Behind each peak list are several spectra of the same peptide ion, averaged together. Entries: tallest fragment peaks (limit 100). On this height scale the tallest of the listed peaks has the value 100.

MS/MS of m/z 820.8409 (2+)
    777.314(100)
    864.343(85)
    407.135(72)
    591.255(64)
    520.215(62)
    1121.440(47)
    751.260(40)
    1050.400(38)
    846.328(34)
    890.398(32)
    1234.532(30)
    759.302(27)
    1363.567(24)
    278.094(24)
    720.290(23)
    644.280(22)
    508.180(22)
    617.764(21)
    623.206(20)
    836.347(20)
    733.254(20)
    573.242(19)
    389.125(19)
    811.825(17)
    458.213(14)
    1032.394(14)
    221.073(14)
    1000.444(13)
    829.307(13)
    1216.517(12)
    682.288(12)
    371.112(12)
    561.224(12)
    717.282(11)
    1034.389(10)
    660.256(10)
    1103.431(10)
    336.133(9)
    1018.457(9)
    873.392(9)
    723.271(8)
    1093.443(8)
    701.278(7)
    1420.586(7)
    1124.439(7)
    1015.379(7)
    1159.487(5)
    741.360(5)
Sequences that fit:
1) GFMGDDQLGEALEGSD | 0.99
Modifications: none
Share of listed intensity explained: 84%
Matched peaks: 221.073 -> y(2); 278.094 -> y(3); 336.133 -> b(3); 389.125 -> y(4)-H2O; 407.135 -> y(4); 508.180 -> b(5); 520.215 -> y(5); 573.242 -> y(6)-H2O; 591.255 -> y(6); 623.206 -> b(6); 720.290 -> y(7); 723.271 -> a(7); 733.254 -> b(7)-H2O; 751.260 -> b(7); 759.302 -> y(8)-H2O; 777.314 -> y(8); 811.825 -> parent-H2O^2; 836.347 -> a(8); 846.328 -> b(8)-H2O; 864.343 -> b(8); 890.398 -> y(9); 1000.444 -> y(10)-H2O; 1018.457 -> y(10); 1032.394 -> b(10)-H2O; 1050.400 -> b(10); 1093.443 -> a(11); 1103.431 -> b(11)-H2O; 1121.440 -> b(11); 1216.517 -> b(12)-H2O; 1234.532 -> b(12); 1363.567 -> b(13); 1420.586 -> b(14)

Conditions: Organism: Zea mays. The peptide ions were fragmented by CID.